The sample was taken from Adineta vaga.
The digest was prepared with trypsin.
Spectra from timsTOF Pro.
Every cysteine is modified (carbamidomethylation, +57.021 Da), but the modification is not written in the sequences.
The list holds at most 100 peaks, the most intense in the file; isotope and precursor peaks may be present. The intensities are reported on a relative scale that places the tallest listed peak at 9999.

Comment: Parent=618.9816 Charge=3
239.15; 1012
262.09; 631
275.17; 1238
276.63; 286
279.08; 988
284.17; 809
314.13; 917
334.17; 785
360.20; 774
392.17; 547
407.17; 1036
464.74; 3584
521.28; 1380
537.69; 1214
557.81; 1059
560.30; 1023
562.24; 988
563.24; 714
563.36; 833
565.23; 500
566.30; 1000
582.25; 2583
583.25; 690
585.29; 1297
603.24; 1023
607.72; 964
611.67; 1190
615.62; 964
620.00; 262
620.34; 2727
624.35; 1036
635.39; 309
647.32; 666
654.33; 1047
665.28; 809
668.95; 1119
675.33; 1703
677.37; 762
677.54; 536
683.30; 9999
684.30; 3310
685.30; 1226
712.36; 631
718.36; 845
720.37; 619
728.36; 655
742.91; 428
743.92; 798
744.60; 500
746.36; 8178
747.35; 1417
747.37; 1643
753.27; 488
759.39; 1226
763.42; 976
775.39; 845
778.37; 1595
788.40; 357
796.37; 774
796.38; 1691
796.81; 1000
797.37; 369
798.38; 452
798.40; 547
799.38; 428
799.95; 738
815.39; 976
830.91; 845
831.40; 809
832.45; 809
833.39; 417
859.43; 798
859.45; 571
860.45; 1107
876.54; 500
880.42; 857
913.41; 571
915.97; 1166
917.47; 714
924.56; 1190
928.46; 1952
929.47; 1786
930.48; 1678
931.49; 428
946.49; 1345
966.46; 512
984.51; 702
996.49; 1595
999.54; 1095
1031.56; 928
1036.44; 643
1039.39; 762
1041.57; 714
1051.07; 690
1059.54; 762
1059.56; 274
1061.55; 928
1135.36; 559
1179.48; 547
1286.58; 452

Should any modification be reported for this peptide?
No modifications to list.

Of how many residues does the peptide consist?
Peptide length = 16 residues.

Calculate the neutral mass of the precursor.
1853.923 Da, which is the difference m/z − 1.00728 multiplied by 3.

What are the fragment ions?
int(YGI) (334.17), b9-H2O++ (464.74), b10-H2O++ (521.28), b5 (562.24), b5 isotope (563.24), y4-NH3 (565.23), y4 (582.25), y4 isotope (583.25), y5-H2O (665.28), b6 (675.33), y5 (683.30), y5 isotope (684.30), y5 2nd isotope (685.30), a7 (718.36), b7-H2O (728.36), b7 (746.36), b7 isotope (747.37), y6-H2O (778.37), y6 (796.38), b8 (859.45), b9-H2O (928.46), b9-H2O isotope (929.47), b9-H2O 2nd isotope (930.48), b9 (946.49), y8 (996.49), a10 (1031.56), b10-H2O (1041.57), b10 (1059.56)

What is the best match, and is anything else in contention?
#1 FGHYGIAISLITYEDR (99%)

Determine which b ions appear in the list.
b5, b6, b7, b8, b9 and b10.

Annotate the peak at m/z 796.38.
The ion y6 accounts for m/z 796.38: the last 6 residues (ITYEDR), charge 1+.

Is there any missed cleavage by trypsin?
Zero missed sites.